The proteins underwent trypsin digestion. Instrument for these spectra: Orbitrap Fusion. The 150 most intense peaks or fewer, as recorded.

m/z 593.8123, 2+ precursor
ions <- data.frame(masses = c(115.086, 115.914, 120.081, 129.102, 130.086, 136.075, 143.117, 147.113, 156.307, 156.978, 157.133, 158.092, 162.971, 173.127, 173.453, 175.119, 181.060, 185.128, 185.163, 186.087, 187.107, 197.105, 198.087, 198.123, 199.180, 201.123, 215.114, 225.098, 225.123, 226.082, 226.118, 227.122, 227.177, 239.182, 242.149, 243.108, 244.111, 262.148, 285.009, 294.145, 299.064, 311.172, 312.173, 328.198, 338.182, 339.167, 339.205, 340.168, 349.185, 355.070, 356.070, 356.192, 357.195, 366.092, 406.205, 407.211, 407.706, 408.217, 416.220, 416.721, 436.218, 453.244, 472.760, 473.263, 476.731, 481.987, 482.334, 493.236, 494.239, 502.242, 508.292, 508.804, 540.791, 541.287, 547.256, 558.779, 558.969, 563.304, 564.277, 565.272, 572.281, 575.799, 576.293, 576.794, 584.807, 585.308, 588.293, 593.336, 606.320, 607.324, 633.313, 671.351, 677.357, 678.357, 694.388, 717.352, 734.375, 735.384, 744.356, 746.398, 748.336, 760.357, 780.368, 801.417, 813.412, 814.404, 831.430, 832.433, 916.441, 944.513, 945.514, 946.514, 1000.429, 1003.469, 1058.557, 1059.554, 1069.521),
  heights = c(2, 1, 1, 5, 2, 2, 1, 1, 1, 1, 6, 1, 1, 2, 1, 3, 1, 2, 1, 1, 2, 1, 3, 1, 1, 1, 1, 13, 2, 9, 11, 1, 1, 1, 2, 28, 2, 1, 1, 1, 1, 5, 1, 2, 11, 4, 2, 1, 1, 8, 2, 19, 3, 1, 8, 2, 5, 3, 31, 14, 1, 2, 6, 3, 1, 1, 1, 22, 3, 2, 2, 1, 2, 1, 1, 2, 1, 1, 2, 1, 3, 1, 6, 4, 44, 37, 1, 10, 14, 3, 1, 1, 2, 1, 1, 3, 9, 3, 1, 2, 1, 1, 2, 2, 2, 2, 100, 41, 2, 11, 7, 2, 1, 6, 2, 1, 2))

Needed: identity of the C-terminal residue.
R, arginine.

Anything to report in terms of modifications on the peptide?
No modification to report.

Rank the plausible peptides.
QNLPQLSGSSR
Certainty: 0.99

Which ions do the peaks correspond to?
y8 at 831.430 | prec-H2O++ at 584.807 | y8 iso1 at 832.433 | prec-H2O++ iso1 at 585.308 | y8++ at 416.220 | b2 at 243.108 | y5 at 493.236 | b3 at 356.192 | y8++ iso1 at 416.721 | y6 at 606.320 | b2-H2O at 225.098 | b3-H2O at 338.182 | y9 at 944.513 | internal PQ at 226.118 | y7 at 734.375 | b2-NH3 at 226.082 | y4 at 406.205 | y9 iso1 at 945.514 | y9++ at 472.760 | y8-NH3++ at 407.706 | b3-NH3 at 339.167 | y6 iso1 at 607.324 | y5 iso1 at 494.239 | y9++ iso1 at 473.263 | b3 iso1 at 357.195 | y1 at 175.119 | y7 iso1 at 735.384 | y7-NH3 at 717.352 | b2 iso1 at 244.111 | b6-NH3 at 677.357 | b4 at 453.244 | b5-NH3 at 564.277 | y8-NH3 at 814.404 | y4 iso1 at 407.211 | y10 at 1058.557 | y9 iso2 at 946.514 | a3 at 328.198 | y8-H2O at 813.412 | internal LPQ at 339.205 | internal QL at 242.149 | internal LS-CO at 173.127 | b4-NH3 at 436.218 | y3 at 349.185 | b6-NH3 iso1 at 678.357 | internal LS at 201.123 | y10 iso1 at 1059.554 | b6 at 694.388 | y2 at 262.148 | b3-NH3 iso1 at 340.168 | a2 at 215.114 | internal PQ iso1 at 227.122 | internal PQ-CO at 198.123 | y1-NH3 at 158.092

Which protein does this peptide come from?
Transketolase (tkt, C0CUV7, [Clostridium] asparagiforme), residues 521 to 531.